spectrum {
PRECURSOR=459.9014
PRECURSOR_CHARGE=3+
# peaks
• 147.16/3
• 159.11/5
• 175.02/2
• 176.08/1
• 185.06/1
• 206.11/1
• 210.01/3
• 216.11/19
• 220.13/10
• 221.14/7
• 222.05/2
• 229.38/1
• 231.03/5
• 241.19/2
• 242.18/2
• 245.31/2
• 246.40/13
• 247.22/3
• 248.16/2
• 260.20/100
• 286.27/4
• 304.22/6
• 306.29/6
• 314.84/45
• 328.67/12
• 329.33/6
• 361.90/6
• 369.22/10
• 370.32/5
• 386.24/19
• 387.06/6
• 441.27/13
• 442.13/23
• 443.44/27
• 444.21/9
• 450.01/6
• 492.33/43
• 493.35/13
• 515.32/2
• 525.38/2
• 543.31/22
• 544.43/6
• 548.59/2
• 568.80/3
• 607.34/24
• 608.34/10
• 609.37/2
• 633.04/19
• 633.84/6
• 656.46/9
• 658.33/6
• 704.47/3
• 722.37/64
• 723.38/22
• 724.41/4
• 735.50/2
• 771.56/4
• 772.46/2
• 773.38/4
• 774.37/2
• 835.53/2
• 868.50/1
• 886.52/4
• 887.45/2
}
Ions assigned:
y1: 147.16
y4: 492.33
y5: 607.34
y5++: 304.22
y6: 722.37
y6++: 361.90
y7: 835.53
y9++: 568.80
y10++: 633.04
b2: 242.18
b4: 543.31
b5: 656.46
b5++: 328.67
b6: 771.56
b7: 886.52
b4-H2O: 525.38
a4: 515.32
a3 or b6++: 386.24
y4 isotope: 493.35
b4 isotope: 544.43
y5 isotope: 608.34
y6 isotope: 723.38
b6 isotope: 772.46
b7 isotope: 887.45
Putative peptide: IKD(cam)EIDDPFTK
Reliability: weak
Alternatives: IKDE(cam)IDDPFTK (very weak)
Too few site-determining ions to place the modification firmly.

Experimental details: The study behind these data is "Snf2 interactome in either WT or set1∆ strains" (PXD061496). Source organism: Saccharomyces cerevisiae. The sample: material: Snf2-GFP affinity purification; extract: GFP nanobody pull-down, in-gel trypsin digest. Digestion protease: trypsin. MS instrument: Orbitrap Fusion. Low-resolution MS/MS; allow 0.5 m/z on fragment masses.